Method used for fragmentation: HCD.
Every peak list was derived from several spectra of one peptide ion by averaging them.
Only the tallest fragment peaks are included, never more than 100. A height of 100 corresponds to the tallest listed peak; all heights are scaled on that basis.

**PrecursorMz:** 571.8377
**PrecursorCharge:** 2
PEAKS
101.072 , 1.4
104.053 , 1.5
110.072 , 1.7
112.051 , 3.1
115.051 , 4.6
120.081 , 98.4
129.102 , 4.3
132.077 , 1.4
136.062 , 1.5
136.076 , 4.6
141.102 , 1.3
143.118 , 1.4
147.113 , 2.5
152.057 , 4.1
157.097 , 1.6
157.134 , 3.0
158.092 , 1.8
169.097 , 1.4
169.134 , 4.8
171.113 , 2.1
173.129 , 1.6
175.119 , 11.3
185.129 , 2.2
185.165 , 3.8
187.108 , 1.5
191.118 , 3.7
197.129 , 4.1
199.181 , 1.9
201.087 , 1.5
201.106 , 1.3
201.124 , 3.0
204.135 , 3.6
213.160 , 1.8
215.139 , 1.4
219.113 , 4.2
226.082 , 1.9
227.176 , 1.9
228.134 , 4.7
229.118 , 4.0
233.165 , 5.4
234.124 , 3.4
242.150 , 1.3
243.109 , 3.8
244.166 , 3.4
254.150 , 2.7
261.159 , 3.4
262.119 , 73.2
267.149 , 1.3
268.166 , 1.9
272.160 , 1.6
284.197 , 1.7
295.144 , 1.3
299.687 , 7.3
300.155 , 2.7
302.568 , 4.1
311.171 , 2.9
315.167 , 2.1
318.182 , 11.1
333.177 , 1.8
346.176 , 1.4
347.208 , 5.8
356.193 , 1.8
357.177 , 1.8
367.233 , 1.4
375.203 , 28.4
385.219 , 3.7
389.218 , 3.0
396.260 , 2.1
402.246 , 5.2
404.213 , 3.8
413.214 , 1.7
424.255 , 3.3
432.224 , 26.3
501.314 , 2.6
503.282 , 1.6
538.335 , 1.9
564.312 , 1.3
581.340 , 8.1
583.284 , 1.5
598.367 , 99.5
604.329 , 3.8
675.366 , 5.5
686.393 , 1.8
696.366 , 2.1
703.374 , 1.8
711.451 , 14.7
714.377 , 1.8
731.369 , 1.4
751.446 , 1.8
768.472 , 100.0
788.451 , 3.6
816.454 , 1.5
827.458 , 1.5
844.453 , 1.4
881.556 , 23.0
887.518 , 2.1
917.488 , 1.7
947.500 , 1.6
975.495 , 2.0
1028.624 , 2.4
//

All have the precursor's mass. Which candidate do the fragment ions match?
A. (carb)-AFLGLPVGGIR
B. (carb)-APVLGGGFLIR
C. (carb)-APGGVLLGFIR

Option A, (carb)-AFLGLPVGGIR. Matches (b and y ions) = 13 for A, 5 for B and 3 for C.

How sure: secure, 99%
Labelled peaks: 115.051 is b1 | 120.081 is immonium F | 129.102 is internal VG-28 | 143.118 is internal LG-28 | 157.097 is internal VG | 158.092 is y1-17 | 169.134 is internal PV-28 | 171.113 is internal LG | 175.119 is y1 | 197.129 is internal PV | 228.134 is internal GGI | 233.165 is internal FL-28 | 234.124 is a2 | 254.150 is internal PVG | 261.159 is internal FL | 262.119 is b2 | 268.166 is internal GLP | 284.197 is internal LGL | 299.687 is y6^2 | 311.171 is internal PVGG | 318.182 is internal FLG | 347.208 is a3 | 367.233 is internal GLPV | 375.203 is b3 | 385.219 is y4-17 | 402.246 is y4 | 424.255 is internal PVGGI | 432.224 is b4 | 501.314 is y5 | 581.340 is y6-17 | 598.367 is y6 | 711.451 is y7 | 751.446 is y8-17 | 768.472 is y8 | 881.556 is y9 | 1028.624 is y10